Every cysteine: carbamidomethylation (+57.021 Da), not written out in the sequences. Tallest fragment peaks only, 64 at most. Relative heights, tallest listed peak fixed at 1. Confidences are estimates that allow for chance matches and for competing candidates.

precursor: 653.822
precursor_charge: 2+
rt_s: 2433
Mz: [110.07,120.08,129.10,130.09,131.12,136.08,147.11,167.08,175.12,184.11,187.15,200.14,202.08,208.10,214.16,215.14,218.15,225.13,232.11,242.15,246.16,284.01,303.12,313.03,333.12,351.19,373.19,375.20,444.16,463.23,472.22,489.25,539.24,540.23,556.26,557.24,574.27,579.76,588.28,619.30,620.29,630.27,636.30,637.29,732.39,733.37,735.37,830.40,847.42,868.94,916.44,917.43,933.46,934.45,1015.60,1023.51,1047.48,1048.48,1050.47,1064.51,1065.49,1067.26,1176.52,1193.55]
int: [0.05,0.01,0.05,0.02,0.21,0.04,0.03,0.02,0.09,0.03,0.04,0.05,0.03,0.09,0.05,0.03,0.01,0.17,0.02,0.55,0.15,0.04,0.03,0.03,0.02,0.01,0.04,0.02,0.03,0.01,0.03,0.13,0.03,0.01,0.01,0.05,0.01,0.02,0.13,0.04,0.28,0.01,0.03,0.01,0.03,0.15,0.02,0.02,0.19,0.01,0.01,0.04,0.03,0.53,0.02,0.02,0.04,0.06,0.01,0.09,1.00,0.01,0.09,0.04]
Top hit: IQMSNLMNQ[Deamidated]AR, confident, 98%
Modifications: deamidation on Q9; Bond coverage: 10 of 10; Source protein: V-type proton ATPase subunit E 1 (ATP6V1E1, P36543); Protein's organism: Homo sapiens
Ion assignments:
| m/z | ion |
|---|---|
| 175.12 | y1+ |
| 202.08 | SN internal |
| 214.16 | a2+ |
| 225.13 | b2-NH3+ |
| 242.15 | b2+ |
| 246.16 | y2+ |
| 333.12 | MSN internal |
| 373.19 | b3+ |
| 375.20 | y3+ |
| 472.22 | y4-NH3+ |
| 489.25 | y4+ |
| 556.26 | b5-H2O+ |
| 557.24 | b5-NH3+ |
| 574.27 | b5+ |
| 588.28 | y10-H2O++ |
| 620.29 | y5+ |
| 733.37 | y6+ |
| 830.40 | y7-NH3+ |
| 847.42 | y7+ |
| 916.44 | y8-H2O+ |
| 917.43 | y8-NH3+ |
| 934.45 | y8+ |
| 1047.48 | y9-H2O+ |
| 1065.49 | y9+ |
| 1176.52 | y10-NH3+ |
| 1193.55 | y10+ |

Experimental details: The material is from Homo sapiens. Protease used: trypsin. Note that fragmentation was by HCD.